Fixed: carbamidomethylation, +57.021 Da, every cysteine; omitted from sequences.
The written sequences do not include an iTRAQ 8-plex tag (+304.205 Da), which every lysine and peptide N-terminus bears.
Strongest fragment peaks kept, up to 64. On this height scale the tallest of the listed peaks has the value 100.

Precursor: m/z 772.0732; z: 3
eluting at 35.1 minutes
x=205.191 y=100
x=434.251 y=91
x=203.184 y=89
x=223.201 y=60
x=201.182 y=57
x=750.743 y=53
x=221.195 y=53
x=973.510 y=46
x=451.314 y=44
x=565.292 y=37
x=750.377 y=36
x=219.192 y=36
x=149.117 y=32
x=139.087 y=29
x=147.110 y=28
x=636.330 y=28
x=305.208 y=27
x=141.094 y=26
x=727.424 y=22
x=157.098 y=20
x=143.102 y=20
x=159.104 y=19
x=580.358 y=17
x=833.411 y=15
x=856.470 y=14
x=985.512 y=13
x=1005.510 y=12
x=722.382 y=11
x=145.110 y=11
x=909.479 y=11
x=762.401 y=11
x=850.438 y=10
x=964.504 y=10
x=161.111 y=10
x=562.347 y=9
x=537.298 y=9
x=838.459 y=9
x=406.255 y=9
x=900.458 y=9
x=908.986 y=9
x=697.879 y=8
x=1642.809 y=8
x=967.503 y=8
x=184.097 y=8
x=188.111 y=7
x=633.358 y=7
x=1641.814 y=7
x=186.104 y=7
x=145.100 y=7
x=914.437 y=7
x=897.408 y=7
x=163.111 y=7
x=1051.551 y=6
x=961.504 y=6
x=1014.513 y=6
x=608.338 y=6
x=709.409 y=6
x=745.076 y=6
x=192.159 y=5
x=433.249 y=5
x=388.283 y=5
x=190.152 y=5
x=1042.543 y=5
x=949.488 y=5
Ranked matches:
#1 EMANM[Oxidation]KEEFEK (prob. 0.99)
Modified residues: oxidation on M5
Elemental formula: C79[13C]21H164N23[15N]3O31S2
Monoisotopic mass: 2313.2113 Da
Precursor mass error: -5.8 ppm
Residues whose order the peaks leave open: none
Fragment matches:
434.251 → b1
750.743 → prec-CH4SO^3
451.314 → y1
565.292 → b2
750.377 → b4
636.330 → b3
727.424 → y3
580.358 → y2
833.411 → b5-CH4SO
856.470 → y4
985.512 → y5
722.382 → a4
562.347 → y2-H2O
537.298 → a2
838.459 → y4-H2O
406.255 → a1
967.503 → y5-H2O
897.408 → b5
608.338 → a3
709.409 → y6^2

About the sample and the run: Species: Sus scrofa domesticus. Sample details: run type: fraction series; strain: Duroc x Landrace x Large White crossbred; material: longissimus dorsi skeletal muscle; multiplexed diets: control (1.31% lysine), lysine deficiency (0.83% lysine), lysine rescue, pooled reference; fraction: 8. The digesting enzyme was trypsin. Data were collected with HCD fragmentation on Orbitrap Fusion.